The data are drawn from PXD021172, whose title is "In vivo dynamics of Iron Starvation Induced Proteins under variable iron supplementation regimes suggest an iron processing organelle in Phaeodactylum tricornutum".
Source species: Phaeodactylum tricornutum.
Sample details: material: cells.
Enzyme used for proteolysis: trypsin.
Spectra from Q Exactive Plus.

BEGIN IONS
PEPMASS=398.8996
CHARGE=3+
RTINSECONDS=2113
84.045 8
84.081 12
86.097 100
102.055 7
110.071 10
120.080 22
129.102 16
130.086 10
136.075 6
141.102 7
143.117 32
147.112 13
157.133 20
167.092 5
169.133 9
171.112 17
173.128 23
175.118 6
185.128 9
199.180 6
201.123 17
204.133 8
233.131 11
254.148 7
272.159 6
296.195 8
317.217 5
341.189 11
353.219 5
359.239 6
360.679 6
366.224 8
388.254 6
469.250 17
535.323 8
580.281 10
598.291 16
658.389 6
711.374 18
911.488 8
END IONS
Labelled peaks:
147.112  y1 +K
341.189  y2 +H(cam)
469.250  y4 +AG
598.291  y5 +E
711.374  y6 +L
911.488  y8 +SL
171.112  b2 +VA
129.102  y1-H2O
130.086  y1-NH3
580.281  y5-H2O
353.219  b4-H2O
143.117  a2
157.133  int AL-CO
173.128  int LS-CO
185.128  int AL
201.123  int LS
254.148  int ALS-H2O
272.159  int ALS
84.045  E-H2O immonium
84.081  K-NH3 immonium
86.097  L/I immonium
102.055  E immonium
110.071  H immonium
Best hit: VALSLLEAGH(cam)K
Estimated probability: 0.70